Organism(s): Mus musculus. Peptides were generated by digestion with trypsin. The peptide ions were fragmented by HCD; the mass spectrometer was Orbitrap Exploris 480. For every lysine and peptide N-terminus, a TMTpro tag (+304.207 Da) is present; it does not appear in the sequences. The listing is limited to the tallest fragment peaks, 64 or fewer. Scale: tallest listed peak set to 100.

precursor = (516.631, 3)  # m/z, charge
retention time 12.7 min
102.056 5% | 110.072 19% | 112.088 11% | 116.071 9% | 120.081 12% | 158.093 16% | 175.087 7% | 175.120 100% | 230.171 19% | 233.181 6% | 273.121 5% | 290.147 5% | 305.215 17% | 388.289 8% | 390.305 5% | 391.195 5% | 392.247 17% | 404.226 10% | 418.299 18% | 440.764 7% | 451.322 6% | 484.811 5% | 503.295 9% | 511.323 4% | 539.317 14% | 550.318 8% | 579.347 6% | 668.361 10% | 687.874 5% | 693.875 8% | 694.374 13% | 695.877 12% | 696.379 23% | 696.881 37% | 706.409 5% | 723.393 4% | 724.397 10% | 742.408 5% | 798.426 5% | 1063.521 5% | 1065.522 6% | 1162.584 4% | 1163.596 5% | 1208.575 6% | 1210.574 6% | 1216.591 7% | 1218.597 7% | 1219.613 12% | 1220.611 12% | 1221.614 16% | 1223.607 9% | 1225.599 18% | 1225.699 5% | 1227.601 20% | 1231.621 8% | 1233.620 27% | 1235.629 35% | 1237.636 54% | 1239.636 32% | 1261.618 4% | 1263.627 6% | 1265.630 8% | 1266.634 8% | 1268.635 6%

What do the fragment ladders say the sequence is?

In neutral form, the 3+ precursor at m/z 516.631 has a mass of 1546.871 Da.

y ladder, read from the C-terminal end, beginning with water plus a proton (19.018):
y1 175.120: +156.102 = R
y2 290.147: +115.027 = D
y3 391.195: +101.048 = T
The gap from the last y ion to the whole peptide (MH+) is 1156.68, which corresponds to an unassigned stretch

b series from the N-terminal end, starting value H+ (1.007):
b1 392.247: +391.240 = S with the terminal +304.21
b2 539.317: +147.070 = F
b3 668.361: +129.044 = E

Given the precursor mass, the b ion at 668.361 and the y ion at 391.195 break bonds that are 489.33 apart: perhaps G + K(+304.21) (order unknown)

Partial sequence: SFE[gap 489.33]TDR.

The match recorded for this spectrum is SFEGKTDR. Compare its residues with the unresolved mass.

489.33 Da is GK[TMTpro], whose residues add up to 489.324.
Whole peptide: calculated 1546.860 Da, measured 1546.871.

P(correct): 0.99
Identified fragments: 102.06 Imm-E, 112.09 Imm-R-NH3, 120.08 Imm-F, 158.09 y_1-NH3, 175.12 y_1, 273.12 y_2-NH3, 290.15 y_2, 305.22 cleaved tag, 391.20 y_3, 392.25 b_1, 440.76 y_5++, 511.32 a_2, 539.32 b_2, 579.35 b_5++, 668.36 b_3, 706.41 int GKTD